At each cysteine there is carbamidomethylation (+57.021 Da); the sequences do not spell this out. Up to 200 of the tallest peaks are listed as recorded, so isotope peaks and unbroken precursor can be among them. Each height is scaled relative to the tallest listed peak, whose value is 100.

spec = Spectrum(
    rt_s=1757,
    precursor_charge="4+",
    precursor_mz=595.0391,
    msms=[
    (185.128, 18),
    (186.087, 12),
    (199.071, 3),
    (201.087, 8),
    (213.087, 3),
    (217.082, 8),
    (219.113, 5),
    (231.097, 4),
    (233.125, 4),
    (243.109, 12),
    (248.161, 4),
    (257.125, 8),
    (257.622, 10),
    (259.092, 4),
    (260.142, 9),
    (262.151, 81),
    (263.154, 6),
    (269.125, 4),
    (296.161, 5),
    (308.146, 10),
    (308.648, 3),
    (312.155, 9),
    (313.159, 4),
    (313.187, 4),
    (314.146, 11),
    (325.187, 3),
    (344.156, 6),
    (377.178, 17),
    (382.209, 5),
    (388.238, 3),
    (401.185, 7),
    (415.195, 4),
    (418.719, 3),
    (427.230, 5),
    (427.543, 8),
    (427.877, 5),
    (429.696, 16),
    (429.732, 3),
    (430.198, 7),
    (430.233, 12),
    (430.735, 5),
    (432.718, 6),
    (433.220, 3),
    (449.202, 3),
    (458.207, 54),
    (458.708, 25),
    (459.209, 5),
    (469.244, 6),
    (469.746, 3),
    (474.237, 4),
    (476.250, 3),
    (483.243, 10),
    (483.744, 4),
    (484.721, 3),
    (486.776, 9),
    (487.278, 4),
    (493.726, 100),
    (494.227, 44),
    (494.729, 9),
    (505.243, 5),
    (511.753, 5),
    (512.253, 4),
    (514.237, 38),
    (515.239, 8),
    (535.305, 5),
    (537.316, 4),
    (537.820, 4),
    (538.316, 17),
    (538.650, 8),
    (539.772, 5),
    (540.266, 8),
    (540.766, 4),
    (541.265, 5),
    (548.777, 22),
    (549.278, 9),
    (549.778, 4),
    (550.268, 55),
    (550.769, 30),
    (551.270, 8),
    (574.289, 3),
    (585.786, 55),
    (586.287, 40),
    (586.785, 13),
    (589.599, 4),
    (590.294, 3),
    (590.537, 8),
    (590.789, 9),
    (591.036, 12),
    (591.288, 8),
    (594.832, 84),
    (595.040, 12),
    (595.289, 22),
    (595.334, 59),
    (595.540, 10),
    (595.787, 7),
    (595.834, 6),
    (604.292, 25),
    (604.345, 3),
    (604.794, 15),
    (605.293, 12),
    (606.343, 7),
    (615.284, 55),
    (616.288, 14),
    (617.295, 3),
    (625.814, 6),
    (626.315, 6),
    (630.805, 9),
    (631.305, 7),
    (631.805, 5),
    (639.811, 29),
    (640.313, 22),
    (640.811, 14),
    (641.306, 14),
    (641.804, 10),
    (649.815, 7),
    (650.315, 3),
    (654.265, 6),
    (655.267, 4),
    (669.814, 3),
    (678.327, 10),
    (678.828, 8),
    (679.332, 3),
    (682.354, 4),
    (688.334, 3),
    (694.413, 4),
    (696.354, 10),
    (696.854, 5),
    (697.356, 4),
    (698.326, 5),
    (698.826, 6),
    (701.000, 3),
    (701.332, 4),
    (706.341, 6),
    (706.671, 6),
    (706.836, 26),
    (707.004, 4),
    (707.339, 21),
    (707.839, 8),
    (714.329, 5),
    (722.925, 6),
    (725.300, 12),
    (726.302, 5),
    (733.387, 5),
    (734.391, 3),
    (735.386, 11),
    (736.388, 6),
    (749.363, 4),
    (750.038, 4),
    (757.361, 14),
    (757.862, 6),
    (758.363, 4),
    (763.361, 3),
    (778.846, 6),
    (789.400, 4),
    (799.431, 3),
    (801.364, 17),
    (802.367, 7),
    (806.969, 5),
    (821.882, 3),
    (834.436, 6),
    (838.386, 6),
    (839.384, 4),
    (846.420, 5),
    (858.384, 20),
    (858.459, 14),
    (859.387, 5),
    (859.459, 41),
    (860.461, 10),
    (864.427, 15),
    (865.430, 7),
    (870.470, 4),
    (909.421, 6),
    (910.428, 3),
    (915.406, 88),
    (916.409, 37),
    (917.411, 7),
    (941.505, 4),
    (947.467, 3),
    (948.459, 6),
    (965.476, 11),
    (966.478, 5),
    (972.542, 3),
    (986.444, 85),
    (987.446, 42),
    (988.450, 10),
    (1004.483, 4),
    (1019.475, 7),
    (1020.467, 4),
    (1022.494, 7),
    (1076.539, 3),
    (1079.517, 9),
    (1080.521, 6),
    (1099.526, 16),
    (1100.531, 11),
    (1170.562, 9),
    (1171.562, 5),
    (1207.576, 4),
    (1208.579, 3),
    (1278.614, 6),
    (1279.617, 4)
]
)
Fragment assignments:
262.151: y2
377.178: y3
514.237: y4
257.622: y4++
615.284: y5
308.146: y5++
801.364: y6
401.185: y6++
858.384: y7
429.696: y7++
915.406: y8
458.207: y8++
986.444: y9
493.726: y9++
1099.526: y10
550.268: y10++
1170.562: y11
585.786: y11++
649.815: y12++
678.327: y13++
706.836: y14++
757.361: y15++
505.243: y15+++
821.882: y16++
749.363: y21+++
260.142: b2
388.238: b3
535.305: b4
606.343: b5
735.386: b6
864.427: b7
432.718: b7++
965.476: b8
483.243: b8++
1022.494: b9
511.753: b9++
1079.517: b10
540.266: b10++
1207.576: b11
604.292: b11++
1278.614: b12
639.811: b12++
696.354: b13++
449.202: y8-H2O++
484.721: y9-H2O++
641.306: y12-NH3++
669.814: y13-NH3++
698.326: y14-NH3++
846.420: b7-H2O
947.467: b8-H2O
474.237: b8-H2O++
1004.483: b9-H2O
630.805: b12-H2O++
590.537: prec-H2O++++
595.040: prec++++
185.128: internal AL
186.087: internal GQ
201.087: internal AE
213.087: internal ET-H2O
219.113: internal FA
231.097: internal ET
243.109: internal GGQ
257.125: internal GQA
259.092: internal EE
313.187: internal QAL
314.146: internal GGQA
344.156: internal TGGQ
476.250: internal KFAE
263.154: y2 iso1
308.648: y5++ iso1
430.198: y7++ iso1
433.220: b7++ iso1
458.708: y8++ iso1
459.209: y8++ iso2
483.744: b8++ iso1
494.227: y9++ iso1
494.729: y9++ iso2
512.253: b9++ iso1
515.239: y4 iso1
540.766: b10++ iso1
541.265: b10++ iso2
550.769: y10++ iso1
551.270: y10++ iso2
586.287: y11++ iso1
586.785: y11++ iso2
590.789: prec-H2O++++ iso1
591.036: prec-H2O++++ iso2
591.288: prec-H2O++++ iso3
595.289: prec++++ iso1
595.540: prec++++ iso2
595.787: prec++++ iso3
604.794: b11++ iso1
605.293: b11++ iso2
616.288: y5 iso1
617.295: y5 iso2
631.305: b12-H2O++ iso1
631.805: b12-H2O++ iso2
640.313: b12++ iso1
640.811: b12++ iso2
641.804: y12-NH3++ iso1
650.315: y12++ iso1
678.828: y13++ iso1
679.332: y13++ iso2
696.854: b13++ iso1
697.356: b13++ iso2
698.826: y14-NH3++ iso1
707.339: y14++ iso1
707.839: y14++ iso2
736.388: b6 iso1
757.862: y15++ iso1
758.363: y15++ iso2
802.367: y6 iso1
859.387: y7 iso1
865.430: b7 iso1
916.409: y8 iso1
917.411: y8 iso2
966.478: b8 iso1
987.446: y9 iso1
988.450: y9 iso2
1080.521: b10 iso1
1100.531: y10 iso1
1171.562: y11 iso1
1208.579: b11 iso1
1279.617: b12 iso1
Rank 1: MKKFAEETGGQALAGGWTHDSR
Confidence in the match: 99%
Modified residues: none
Molecular formula: C102H157N31O33S
Intensity explained: 75%
Cleavages seen: 20 of 21
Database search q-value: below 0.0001
Species: Chaetomium thermophilum
Measured neutral mass: 2376.127 Da

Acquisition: Species sampled: Thermochaetoides thermophila. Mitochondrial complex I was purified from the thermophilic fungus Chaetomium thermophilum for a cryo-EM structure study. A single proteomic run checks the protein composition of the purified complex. The sample: material: purified mitochondrial complex I. The enzyme used for digestion was trypsin. Recorded with HCD fragmentation (instrument: Orbitrap Fusion Lumos).